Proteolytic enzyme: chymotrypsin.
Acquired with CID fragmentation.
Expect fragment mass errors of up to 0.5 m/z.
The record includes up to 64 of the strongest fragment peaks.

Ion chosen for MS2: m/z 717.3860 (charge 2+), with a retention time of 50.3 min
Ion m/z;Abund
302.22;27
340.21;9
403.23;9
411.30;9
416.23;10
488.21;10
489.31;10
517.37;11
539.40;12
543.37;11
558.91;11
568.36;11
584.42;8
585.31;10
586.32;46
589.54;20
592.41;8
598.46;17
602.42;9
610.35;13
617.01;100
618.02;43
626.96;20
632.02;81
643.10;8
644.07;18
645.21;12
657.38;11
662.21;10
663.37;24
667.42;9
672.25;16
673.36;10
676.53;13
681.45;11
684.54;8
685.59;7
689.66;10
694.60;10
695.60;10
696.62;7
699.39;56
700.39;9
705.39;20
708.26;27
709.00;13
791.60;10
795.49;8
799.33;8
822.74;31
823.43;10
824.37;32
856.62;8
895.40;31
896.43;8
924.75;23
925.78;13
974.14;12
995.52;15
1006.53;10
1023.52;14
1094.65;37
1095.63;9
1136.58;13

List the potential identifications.
1. TPVLQAGKAEVTGY (firm)

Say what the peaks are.
y3+ +TGY 340.21
y5+ +EV 568.36
y8+ +GKA 824.37
y9+ +A 895.40
y10+ +Q 1023.52
y11+ +L 1136.58
b4+ 411.30
b5+ +Q 539.40
b6+ +A 610.35
b7+ +G 667.42
b8+ +K 795.49
b10+ +AE 995.52
b11+ +V 1094.65
b6-H2O+ 592.41
precursor-H2O++ 708.26
y9+ isotope 896.43
b11+ isotope 1095.63

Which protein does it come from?
Lysosomal alpha-glucosidase (GAA, P10253), residues 753 to 766.

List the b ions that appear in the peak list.
b4, b5, b6, b7, b8, b10 and b11.